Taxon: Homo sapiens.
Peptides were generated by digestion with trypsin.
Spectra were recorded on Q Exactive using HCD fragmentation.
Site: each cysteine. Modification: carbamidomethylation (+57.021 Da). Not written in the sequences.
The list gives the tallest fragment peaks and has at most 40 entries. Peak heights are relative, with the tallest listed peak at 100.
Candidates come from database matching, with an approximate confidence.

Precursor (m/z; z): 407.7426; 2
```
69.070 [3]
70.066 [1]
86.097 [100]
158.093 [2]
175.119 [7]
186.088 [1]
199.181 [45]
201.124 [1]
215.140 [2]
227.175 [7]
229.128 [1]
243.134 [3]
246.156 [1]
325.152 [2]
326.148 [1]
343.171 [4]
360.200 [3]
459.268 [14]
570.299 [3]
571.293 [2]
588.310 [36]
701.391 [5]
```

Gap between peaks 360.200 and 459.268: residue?
The spacing of 99.068 matches valine (V), whose residue mass is 99.068.

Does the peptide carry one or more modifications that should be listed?
Nope.

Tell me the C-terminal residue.
The residue is arginine (R).

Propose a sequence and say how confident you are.
IIEVNAR
Match confidence: very high

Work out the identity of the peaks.
  86.097 immonium L/I
  199.181 a2
  588.310 y5
  459.268 y4
  227.175 b2
  175.119 y1
  701.391 y6
  343.171 y3-NH3
  570.299 y5-H2O
  360.200 y3
  243.134 int. IE
  158.093 y1-NH3
  215.140 int. IE-CO
  246.156 y2
  229.128 y2-NH3
  186.088 int. NA

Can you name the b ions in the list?
b2.

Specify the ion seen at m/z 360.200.
The m/z 360.200 peak is y3, meaning the last 3 residues (NAR), charge 1+.

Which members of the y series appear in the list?
y1, y2, y3, y4, y5 and y6.

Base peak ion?
Peak at m/z 86.097, assigned immonium L/I: the immonium ion of leucine or isoleucine.